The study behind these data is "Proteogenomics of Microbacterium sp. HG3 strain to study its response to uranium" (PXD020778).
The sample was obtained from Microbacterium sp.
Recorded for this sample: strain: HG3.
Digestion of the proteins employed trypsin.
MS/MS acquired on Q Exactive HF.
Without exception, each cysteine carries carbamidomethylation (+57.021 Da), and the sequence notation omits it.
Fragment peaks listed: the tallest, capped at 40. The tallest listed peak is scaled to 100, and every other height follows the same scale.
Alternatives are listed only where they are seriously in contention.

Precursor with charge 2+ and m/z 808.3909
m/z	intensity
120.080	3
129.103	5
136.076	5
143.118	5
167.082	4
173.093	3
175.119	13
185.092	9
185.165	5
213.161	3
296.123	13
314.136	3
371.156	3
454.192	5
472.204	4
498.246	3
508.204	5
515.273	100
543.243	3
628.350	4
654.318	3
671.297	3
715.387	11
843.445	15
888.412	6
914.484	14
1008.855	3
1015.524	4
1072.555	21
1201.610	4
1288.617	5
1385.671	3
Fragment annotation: 175.12 is y1; 515.27 is y4; 628.35 is y5; 715.39 is y6; 843.45 is y7; 914.48 is y8; 1015.52 is y9; 1072.56 is y10; 1201.61 is y11; 1288.62 is y12; 1385.67 is y13; 498.25 is y4-NH3; 167.08 is internal-PS-H2O; 173.09 is internal-TA; 185.09 is internal-PS; 296.12 is internal-PSE-H2O; 314.14 is internal-PSE; 371.16 is internal-PSEG; 472.20 is internal-PSEGT; 543.24 is internal-PSEGTA
Leading candidate: (ac)-STPSEGTAQSIPGWR [99%]
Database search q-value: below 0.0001
Measured neutral mass: 1614.767 Da
Order not fixed by the main ion series: S1-T2, P12-W14